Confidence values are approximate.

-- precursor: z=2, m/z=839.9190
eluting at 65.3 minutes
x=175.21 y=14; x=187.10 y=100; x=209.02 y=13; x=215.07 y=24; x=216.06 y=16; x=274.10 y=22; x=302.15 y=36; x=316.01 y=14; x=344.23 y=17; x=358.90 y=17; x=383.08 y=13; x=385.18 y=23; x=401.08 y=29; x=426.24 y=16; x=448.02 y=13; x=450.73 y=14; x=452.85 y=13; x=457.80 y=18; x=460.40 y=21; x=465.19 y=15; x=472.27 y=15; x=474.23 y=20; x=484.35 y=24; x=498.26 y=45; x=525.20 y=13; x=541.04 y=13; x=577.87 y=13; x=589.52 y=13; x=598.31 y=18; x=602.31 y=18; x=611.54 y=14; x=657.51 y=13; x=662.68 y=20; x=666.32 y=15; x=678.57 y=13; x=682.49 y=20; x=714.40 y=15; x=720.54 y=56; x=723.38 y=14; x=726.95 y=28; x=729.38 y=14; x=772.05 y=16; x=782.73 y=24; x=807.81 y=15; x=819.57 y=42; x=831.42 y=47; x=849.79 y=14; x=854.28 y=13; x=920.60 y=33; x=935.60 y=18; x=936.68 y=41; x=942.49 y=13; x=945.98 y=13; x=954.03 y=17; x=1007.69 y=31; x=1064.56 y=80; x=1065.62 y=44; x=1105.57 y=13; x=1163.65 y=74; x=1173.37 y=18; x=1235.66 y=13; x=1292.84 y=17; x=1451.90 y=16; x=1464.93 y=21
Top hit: TIDGEVGSTVMETAIR (prob. 99%)
PTMs: none
Formula: C69H119N19O27S
Calculated monoisotopic mass: 1677.8244 Da
Error: -0.5 ppm
Explained intensity: 43%
Backbone bonds with an ion: 11 of 15
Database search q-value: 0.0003
Residues the ladder does not order: T1-I2, D3-G4, T13-I15
Annotated peaks: a2 187.10, y10 1064.56, y11 1163.65, y6 720.54, b5-H2O 498.26, y10 iso1 1065.62, y7 819.57, a3 302.15, y8 920.60, y9 1007.69, b2 215.07, y4 460.40, y14 1464.93, y12 1292.84, y1 175.21, y5 589.52

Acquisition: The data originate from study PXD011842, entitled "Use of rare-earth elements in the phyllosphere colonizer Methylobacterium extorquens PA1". The sample comes from Methylorubrum extorquens PA1. The sample: strain: PA1; material: bacterial cells. Proteins were cut into peptides with trypsin. Data were collected with HCD fragmentation on Orbitrap Fusion. Fragments were measured at unit resolution, so match them within 0.5 m/z.